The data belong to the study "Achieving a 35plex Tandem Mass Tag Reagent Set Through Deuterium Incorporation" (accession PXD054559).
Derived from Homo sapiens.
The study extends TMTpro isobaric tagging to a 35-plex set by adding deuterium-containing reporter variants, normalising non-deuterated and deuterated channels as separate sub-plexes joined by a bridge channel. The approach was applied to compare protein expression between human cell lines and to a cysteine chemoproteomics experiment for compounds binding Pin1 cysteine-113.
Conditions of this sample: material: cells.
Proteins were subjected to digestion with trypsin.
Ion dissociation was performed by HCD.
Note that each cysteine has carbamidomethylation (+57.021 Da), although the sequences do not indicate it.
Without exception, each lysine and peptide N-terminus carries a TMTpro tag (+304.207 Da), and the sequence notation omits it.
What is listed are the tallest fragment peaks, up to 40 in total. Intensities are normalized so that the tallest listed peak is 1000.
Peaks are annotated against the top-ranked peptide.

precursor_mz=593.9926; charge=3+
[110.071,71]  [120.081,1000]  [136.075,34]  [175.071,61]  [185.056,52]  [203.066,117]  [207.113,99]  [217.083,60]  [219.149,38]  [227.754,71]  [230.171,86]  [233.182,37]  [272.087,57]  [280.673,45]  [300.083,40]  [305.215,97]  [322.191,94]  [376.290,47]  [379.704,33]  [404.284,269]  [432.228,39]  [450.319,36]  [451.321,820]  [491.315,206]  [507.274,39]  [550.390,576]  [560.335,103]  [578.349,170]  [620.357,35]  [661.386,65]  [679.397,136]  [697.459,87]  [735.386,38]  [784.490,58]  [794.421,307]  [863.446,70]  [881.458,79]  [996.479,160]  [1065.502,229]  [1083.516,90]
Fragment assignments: [(451.32, "y1"), (550.39, "y2"), (697.46, "y3"), (784.49, "y4"), (404.28, "b1"), (491.32, "b2"), (578.35, "b3"), (679.40, "b4"), (794.42, "b5"), (881.46, "b6"), (996.48, "b7"), (1083.52, "b8"), (560.34, "b3-H2O"), (661.39, "b4-H2O"), (863.45, "b6-H2O"), (1065.50, "b8-H2O"), (376.29, "a1"), (175.07, "internal-SS"), (185.06, "internal-DS-H2O"), (203.07, "internal-DS"), (217.08, "internal-TD"), (120.08, "imm(F)"), (305.22, "intact tag")]
Shortlist:
#1 VSSTDSDSFVK (confidence 99%)
PTMs: only the fixed ones
Calculated mass: 1778.9547 Da
Matched intensity: 84%
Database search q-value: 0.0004
Protein match: Up-regulator of cell proliferation (URGCP, Q8TCY9)
Location: 419-429
Taxon: Homo sapiens
Observed mass: 1778.956 Da
Order taken from the database: none